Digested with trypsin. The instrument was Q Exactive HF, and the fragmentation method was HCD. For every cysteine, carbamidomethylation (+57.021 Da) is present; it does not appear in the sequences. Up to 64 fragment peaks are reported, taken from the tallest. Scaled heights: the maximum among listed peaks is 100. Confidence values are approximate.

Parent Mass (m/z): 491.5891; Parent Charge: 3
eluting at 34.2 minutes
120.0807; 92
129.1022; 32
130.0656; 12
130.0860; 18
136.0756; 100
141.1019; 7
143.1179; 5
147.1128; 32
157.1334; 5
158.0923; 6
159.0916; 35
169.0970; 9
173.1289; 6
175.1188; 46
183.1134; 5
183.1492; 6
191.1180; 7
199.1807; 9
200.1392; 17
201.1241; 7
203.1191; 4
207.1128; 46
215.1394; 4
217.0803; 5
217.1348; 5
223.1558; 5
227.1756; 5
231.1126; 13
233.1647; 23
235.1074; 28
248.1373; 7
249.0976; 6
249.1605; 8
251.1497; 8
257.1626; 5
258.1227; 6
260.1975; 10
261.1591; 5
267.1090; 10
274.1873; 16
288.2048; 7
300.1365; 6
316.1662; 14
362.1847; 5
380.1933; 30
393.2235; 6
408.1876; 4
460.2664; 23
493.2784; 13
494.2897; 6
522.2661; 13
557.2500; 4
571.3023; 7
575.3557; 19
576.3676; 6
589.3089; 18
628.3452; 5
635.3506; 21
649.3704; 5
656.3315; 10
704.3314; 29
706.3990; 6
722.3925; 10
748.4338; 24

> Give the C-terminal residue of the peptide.
That is arginine (R).

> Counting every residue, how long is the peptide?
A total of 11 residues.

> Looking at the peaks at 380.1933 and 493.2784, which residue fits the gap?
The match is leucine or isoleucine (L/I): gap 113.0851, residue mass 113.0841.

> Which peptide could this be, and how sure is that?
IEHLYLDEWVR
Reliability: 99%

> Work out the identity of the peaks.
mz,ion
136.0756,imm. Y
158.0923,y1-NH3
159.0916,imm. W
175.1188,y1
215.1394,a2
257.1626,y2-NH3
274.1873,y2
362.1847,b3-H2O
380.1933,b3
460.2664,y3
493.2784,b4
571.3023,y4-H2O
589.3089,y4
704.3314,y5

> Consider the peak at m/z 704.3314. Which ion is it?
The signal at m/z 704.3314 corresponds to y5, namely the last 5 residues (DEWVR), charge 1+.

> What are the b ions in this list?
b3 and b4.